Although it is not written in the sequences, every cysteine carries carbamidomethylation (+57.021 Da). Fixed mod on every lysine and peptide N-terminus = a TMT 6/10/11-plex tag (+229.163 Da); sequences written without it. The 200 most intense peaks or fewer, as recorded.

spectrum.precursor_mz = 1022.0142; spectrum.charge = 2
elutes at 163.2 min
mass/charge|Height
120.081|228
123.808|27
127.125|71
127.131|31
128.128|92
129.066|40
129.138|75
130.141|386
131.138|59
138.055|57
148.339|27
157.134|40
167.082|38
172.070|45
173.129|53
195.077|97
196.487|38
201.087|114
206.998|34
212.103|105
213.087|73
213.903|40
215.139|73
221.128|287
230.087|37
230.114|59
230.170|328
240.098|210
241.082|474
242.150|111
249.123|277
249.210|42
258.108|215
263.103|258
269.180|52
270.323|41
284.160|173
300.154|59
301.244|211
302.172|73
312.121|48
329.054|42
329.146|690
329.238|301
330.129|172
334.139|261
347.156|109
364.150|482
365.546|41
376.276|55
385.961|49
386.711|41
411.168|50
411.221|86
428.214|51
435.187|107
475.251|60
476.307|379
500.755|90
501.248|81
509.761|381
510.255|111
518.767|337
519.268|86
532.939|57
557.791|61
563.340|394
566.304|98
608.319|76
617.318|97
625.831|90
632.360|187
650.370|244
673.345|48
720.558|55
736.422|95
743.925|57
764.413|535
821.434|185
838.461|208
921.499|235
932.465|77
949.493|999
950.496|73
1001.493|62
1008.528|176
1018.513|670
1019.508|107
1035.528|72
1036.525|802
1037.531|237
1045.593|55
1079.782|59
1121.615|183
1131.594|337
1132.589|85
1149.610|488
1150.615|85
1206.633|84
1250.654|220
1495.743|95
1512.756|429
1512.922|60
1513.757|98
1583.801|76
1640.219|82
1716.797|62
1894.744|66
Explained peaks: 120.08: immonium F, 127.13: reporter, 127.13: reporter, 128.13: reporter, 129.14: reporter, 130.14: reporter, 131.14: reporter, 172.07: internal NG, 201.09: y2-18, 215.14: internal IT, 221.13: internal TF-28, 230.11: internal QE-28, 230.17: whole tag, 240.10: internal QE-18, 242.15: internal IQ, 249.12: internal TF, 258.11: internal QE, 263.10: internal FD, 284.16: internal SIT-18, 300.15: internal DAI, 301.24: a1, 302.17: internal SIT, 329.15: y3-18, 329.24: b1, 330.13: y3-17, 334.14: internal FDA, 347.16: y3, 364.15: internal TFD, 428.21: internal DAIQ, 435.19: internal TFDA, 476.31: b2, 563.34: b3, 632.36: b4-18, 650.37: b4, 736.42: a5, 764.41: b5, 821.43: b6, 921.50: a7, 932.47: b7-17, 949.49: b7, 950.50: b7+i, 1008.53: a8, 1018.51: b8-18, 1019.51: b8-18+i, 1036.53: b8, 1037.53: b8+i, 1121.62: a9, 1131.59: b9-18, 1132.59: b9-18+i, 1149.61: b9, 1150.62: b9+i, 1250.65: b10, 1512.76: b12, 1513.76: b12+i, 1583.80: b13
Suggested sequence: VFSSNGQSITFDAIQEA (confidence 99%)
Mods: only the fixed ones | Monoisotopic mass: 2042.0159 Da | Explained intensity: 75% | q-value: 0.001 | Precursor neutral mass: 2042.014 Da | Order not fixed by the main ion series: F11-D12, Q15-A17

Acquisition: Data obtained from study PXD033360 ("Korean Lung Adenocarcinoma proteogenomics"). Sample species: Homo sapiens. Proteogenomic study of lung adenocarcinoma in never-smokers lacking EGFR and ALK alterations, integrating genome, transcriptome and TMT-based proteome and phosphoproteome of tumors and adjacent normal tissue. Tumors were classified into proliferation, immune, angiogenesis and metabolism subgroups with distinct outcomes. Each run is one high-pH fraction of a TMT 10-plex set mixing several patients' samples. Conditions of this sample: material: lung tissue; clinical group: never-smoker lung adenocarcinoma without EGFR or ALK alteration; extract: tryptic peptides, high-pH reversed-phase fraction, global proteome; fraction: 12. The digesting enzyme was trypsin. Data were collected with HCD fragmentation on Q Exactive.